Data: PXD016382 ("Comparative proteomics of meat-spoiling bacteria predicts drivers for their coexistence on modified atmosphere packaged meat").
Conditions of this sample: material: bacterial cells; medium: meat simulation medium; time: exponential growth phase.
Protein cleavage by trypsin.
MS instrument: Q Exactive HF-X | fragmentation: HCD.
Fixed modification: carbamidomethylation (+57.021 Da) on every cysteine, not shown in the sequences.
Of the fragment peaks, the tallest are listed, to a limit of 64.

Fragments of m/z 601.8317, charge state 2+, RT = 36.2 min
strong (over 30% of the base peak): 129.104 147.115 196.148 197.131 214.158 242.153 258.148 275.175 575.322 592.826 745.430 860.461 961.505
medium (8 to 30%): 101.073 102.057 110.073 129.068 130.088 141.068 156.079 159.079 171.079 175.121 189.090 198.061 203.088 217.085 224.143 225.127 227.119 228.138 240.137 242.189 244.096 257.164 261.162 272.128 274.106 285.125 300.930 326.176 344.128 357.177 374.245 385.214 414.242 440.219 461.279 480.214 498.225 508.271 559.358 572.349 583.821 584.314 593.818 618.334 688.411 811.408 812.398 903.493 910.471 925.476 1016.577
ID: QLTDGLNSVQK, 0.99
PTMs: none; Chemical formula: C50H87N15O19; Theoretical neutral mass: 1201.6303 Da; Error: +15.4 ppm; Share of listed intensity explained: 63%; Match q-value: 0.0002; Neutral mass: 1201.649 Da; Order not shown by the fragments: Q1-L2
Labelled peaks: 961.505 (y9); 592.826 (precursor-H2O^2+); 214.158 (a2); 745.430 (y7); 575.322 (y5); 129.104 (y1-H2O); 147.115 (y1); 860.461 (y8); 275.175 (y2); 258.148 (y2-NH3); 242.153 (b2); 224.143 (b2-H2O); 461.279 (y4); 498.225 (b5-NH3); 101.073 (a1); 257.164 (y2-H2O); 225.127 (b2-NH3); 130.088 (y1-NH3); 217.085 (internal-TD); 326.176 (b3-NH3); 274.106 (internal-TDG); 228.138 (internal-LN); 414.242 (internal-LNSV); 688.411 (y6); 374.245 (y3); 440.219 (b4-H2O); 811.408 (b8-H2O); 910.471 (b9-H2O); 189.090 (internal-TD-CO)